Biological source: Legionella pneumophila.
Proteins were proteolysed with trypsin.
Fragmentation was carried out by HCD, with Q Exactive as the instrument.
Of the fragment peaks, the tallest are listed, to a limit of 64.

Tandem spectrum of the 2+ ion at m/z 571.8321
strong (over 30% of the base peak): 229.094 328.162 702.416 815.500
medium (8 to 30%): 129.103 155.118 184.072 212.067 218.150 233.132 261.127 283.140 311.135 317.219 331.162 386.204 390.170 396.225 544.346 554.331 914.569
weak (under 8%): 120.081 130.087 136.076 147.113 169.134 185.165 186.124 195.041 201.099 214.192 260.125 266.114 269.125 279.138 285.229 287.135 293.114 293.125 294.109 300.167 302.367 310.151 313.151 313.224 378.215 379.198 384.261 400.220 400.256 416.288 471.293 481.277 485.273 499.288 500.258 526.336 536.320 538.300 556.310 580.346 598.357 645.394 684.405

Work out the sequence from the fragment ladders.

The precursor ion at m/z 571.8321 carries charge 2+, so its neutral mass is 1141.650 Da.

Series: y; read from: C-terminus; start: water plus a proton (19.018):
y1 147.113: +128.095 = K
y2 218.150: +71.037 = A
y3 317.219: +99.069 = V
y4 416.288: +99.069 = V
y5 544.346: +128.058 = Q
y6 645.394: +101.048 = T
y7 702.416: +57.022 = G
y8 815.500: +113.084 = L/I
y9 914.569: +99.069 = V
Going from the last y ion to the whole peptide (MH+): 228.09 = a mass that would fit M + P, or N + N

b ions, from the N-terminus, starting at a proton (1.007):
b2 229.094: +228.087 = a mass that would fit M + P, or N + N
b3 328.162: +99.068 = V

Putting the steps together: <228.087>VLGTQVVAK. This is not a full sequence. L stands for leucine or isoleucine, which have the same mass.

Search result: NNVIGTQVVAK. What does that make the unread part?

228.087 = NN (calculated 228.086)
Its calculated mass is 1141.646 Da, and the precursor gives 1141.650.

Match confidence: confident, 99%
Peak assignments: 129.103 -> y1-H2O, 130.087 -> y1-NH3, 147.113 -> y1, 201.099 -> a2, 212.067 -> b2-NH3, 218.150 -> y2, 229.094 -> b2, 269.125 -> int. GTQ-H2O, 287.135 -> int. GTQ, 300.167 -> a3, 310.151 -> b3-H2O, 311.135 -> b3-NH3, 317.219 -> y3, 328.162 -> b3, 386.204 -> int. GTQV, 400.220 -> int. IGTQ, 416.288 -> y4, 544.346 -> y5, 645.394 -> y6, 684.405 -> y7-H2O, 702.416 -> y7, 815.500 -> y8, 914.569 -> y9